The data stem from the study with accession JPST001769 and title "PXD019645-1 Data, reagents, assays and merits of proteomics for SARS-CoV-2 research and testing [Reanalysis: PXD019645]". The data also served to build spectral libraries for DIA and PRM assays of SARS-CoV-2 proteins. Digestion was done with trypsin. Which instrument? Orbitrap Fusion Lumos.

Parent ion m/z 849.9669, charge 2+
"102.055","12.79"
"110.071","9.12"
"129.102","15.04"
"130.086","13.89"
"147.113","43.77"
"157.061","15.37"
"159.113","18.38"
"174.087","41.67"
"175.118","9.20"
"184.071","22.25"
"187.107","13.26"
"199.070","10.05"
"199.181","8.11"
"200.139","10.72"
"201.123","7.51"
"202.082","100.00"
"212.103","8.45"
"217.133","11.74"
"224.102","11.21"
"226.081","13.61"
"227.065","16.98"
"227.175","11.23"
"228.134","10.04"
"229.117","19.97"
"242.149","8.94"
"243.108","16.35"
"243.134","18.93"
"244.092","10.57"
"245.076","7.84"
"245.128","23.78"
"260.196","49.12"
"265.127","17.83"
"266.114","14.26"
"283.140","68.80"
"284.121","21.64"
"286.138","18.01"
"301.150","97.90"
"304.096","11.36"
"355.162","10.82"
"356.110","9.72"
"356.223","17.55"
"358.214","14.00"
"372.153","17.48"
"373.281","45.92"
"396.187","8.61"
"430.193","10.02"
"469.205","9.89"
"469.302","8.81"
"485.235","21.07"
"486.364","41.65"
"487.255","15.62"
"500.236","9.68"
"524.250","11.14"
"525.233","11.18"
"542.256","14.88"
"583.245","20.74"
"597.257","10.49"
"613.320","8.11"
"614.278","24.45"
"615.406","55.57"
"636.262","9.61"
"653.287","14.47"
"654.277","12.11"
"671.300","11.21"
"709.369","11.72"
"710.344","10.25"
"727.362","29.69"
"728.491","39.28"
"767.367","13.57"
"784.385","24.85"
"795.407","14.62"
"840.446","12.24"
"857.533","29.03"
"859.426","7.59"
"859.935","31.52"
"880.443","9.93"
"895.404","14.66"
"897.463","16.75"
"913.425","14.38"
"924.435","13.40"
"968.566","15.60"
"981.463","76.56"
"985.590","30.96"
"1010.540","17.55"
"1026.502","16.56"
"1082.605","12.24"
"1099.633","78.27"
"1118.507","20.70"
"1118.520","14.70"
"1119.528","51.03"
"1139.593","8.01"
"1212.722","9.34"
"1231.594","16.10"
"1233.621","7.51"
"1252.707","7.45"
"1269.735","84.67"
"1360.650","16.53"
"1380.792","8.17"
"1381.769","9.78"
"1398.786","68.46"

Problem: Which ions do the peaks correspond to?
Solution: {"y1+ +K": 147.113, "y2+ +I": 260.196, "y3+ +I": 373.281, "y4+ +I": 486.364, "y5+ +E": 615.406, "y6+ +I": 728.491, "y7+ +E": 857.533, "y8+ +Q": 985.590, "y9+ +N": 1099.633, "y10+ +L": 1212.722, "y11+ +G": 1269.735, "y12+ +E": 1398.786, "b2+ +NS": 202.082, "b3+ +V": 301.150, "b4+ +E": 430.193, "y1-H2O+": 129.102, "y1-NH3+": 130.086, "y8-NH3+": 968.566, "y9-NH3+": 1082.605, "y11-NH3+": 1252.707, "b2-H2O+": 184.071, "b3-H2O+": 283.140, "b3-NH3+": 284.121, "b5-H2O+": 469.205, "a2+": 174.087, "int. SV-CO": 159.113, "int. SV": 187.107, "int. II-CO": 199.181, "int. LN-CO": 200.139, "int. VE-CO": 201.123, "int. II": 227.175, "int. LN": 228.134, "int. VE": 229.117, "int. NQ": 243.108, "int. EI": 243.134, "int. VEG": 286.138, "int. NQE": 372.153, "int. IEII": 469.302, "int. LNQE": 485.235, "int. QEIE": 500.236, "imm E": 102.055}

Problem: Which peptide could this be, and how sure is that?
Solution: NSVEGLNQEIEIIIK (confidence 99%)